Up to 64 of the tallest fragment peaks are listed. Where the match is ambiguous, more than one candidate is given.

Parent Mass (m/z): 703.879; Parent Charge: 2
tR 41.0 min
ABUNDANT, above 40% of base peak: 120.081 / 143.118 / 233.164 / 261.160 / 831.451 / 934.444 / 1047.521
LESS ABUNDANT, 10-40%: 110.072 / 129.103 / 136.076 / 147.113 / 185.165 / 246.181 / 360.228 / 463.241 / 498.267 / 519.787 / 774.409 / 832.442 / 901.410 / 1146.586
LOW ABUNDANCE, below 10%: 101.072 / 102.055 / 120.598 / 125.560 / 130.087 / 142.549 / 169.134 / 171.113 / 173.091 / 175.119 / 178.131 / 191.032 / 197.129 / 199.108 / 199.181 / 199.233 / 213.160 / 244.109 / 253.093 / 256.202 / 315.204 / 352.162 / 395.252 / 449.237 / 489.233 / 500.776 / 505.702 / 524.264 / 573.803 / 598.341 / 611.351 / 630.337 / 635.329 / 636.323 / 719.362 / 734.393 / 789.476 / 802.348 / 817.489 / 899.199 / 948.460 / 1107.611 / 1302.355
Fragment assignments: {"147.113": "y1 +K", "246.181": "y2 +V", "498.267": "y4 +HD", "611.351": "y5 +L", "774.409": "y6 +Y", "934.444": "y7 +C[Carbamidomethyl]", "1047.521": "y8 +L", "524.264": "y8++", "1146.586": "y9 +V", "573.803": "y9++", "261.160": "b2 +FL", "360.228": "b3 +V", "129.103": "y1-H2O", "130.087": "y1-NH3", "233.164": "a2", "185.165": "internal LV-CO", "213.160": "internal LV", "253.093": "internal HD", "352.162": "internal HDV", "110.072": "immonium H", "120.081": "immonium F", "136.076": "immonium Y"}
Peptide: FLVLC[Carbamidomethyl]YLHDVK (0.99)
Molecular formula: C67H103N15O16S
Calculated monoisotopic mass: 1405.7428 Da
Intensity explained: 62%
Protein's organism: Homo sapiens
Precursor neutral mass: 1405.743 Da

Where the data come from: Sampled organism(s): Homo sapiens. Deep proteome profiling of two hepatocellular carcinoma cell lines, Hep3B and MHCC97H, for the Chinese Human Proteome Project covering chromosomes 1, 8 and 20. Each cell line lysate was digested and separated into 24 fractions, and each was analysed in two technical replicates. Conditions of this sample: run type: fraction series; strain: Hep3B; material: cells; health: hepatocellular carcinoma; method: Q Exactive, data-dependent LC-MS/MS; fraction: fraction 20. Fragment ions were generated by HCD.